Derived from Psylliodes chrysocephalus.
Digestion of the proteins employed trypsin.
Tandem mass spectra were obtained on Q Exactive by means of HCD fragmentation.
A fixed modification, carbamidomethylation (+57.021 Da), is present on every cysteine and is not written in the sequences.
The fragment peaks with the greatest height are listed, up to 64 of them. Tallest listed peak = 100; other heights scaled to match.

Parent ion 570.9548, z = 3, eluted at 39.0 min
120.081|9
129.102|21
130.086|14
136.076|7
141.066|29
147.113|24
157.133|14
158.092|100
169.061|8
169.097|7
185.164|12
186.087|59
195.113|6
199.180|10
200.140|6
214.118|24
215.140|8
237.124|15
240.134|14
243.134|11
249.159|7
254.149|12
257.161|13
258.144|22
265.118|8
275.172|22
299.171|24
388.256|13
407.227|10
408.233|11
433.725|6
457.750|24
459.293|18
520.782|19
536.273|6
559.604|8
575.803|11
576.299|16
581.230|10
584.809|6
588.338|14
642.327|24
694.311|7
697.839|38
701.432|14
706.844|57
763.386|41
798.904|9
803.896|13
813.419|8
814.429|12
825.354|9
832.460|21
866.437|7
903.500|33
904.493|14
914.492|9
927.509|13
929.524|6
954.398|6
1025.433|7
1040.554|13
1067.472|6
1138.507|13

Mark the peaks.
{"158.09": "a2", "186.09": "b2", "706.84": "y12^2", "763.39": "y13^2", "697.84": "y12-H2O^2", "903.50": "y8", "147.11": "y1", "642.33": "y11^2", "299.17": "b3", "258.14": "y2-NH3", "275.17": "y2", "129.10": "y1-H2O", "832.46": "y7", "520.78": "y9^2", "459.29": "y4", "576.30": "y10-NH3^2", "588.34": "y5", "130.09": "y1-NH3", "257.16": "y2-H2O", "388.26": "y3", "1040.55": "y9", "243.13": "internal IE", "575.80": "y10-H2O^2", "798.90": "y14^2", "169.06": "b2-NH3", "215.14": "internal IE-CO", "584.81": "y10^2"}

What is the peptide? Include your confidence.
NAIEDQHAMLEALQK (confidence 0.99)

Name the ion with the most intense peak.
m/z 158.092 is assigned as a2, that is, the first 2 residues (NA), charge 1+, minus CO.

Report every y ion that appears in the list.
y1, y2, y3, y4, y5, y7, y8, y9, y10, y11, y12, y13 and y14.

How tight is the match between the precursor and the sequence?
m/z calculated: 570.9542. Resulting error: +1.1 ppm.